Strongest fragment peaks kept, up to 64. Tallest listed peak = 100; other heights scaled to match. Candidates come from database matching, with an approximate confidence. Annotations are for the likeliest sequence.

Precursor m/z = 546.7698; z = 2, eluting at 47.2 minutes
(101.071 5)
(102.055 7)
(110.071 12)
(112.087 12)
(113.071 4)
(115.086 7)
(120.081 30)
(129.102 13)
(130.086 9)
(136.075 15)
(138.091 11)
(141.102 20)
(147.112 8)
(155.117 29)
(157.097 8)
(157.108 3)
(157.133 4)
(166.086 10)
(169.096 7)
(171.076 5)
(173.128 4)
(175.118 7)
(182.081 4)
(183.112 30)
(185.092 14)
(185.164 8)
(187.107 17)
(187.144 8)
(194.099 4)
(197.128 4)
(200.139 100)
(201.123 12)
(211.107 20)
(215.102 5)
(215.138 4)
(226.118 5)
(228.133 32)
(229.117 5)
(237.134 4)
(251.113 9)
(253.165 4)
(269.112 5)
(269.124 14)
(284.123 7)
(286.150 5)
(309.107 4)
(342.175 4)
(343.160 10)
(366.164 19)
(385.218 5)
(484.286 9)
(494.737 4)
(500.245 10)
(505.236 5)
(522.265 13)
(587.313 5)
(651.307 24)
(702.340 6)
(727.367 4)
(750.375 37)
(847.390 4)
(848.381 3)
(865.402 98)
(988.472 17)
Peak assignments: 182.08 y_1 +Y; 269.11 y_2 +S; 366.16 y_3 +P; 522.27 y_4 +R; 651.31 y_5 +E; 750.38 y_6 +V; 865.40 y_7 +D; 228.13 b_2 +NL; 343.16 b_3 +D; 727.37 b_6 +VER; 505.24 y_4-NH3; 847.39 y_7-H2O; 848.38 y_7-NH3; 211.11 b_2-NH3; 200.14 a_2; 157.10 internal PS-CO; 185.09 internal PS; 187.11 internal DV-CO; 201.12 internal LD-CO; 215.10 internal DV; 229.12 internal LD; 286.15 internal ER; 385.22 internal VER; 500.25 internal DVER; 102.06 immonium E; 112.09 immonium R-NH3; 136.08 immonium Y
Likeliest peptide: NLDVERPSY [high]
Modified residues: none
Theoretical neutral mass: 1091.5247 Da
Mass error: +0.3 ppm
Bonds covered: 7 of 8
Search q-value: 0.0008
Observed mass: 1091.525 Da
Cleavage: one end was not made by the enzyme
Order not shown by the fragments: N1-L2

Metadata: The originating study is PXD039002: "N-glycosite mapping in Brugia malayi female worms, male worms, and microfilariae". Organism of origin: Brugia malayi. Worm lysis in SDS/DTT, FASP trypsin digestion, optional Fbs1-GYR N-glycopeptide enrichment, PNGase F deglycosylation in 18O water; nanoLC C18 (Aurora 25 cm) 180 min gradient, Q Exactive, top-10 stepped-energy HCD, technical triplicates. Enzymatic digestion was performed using trypsin. Instrument: Q Exactive (fragmentation by HCD).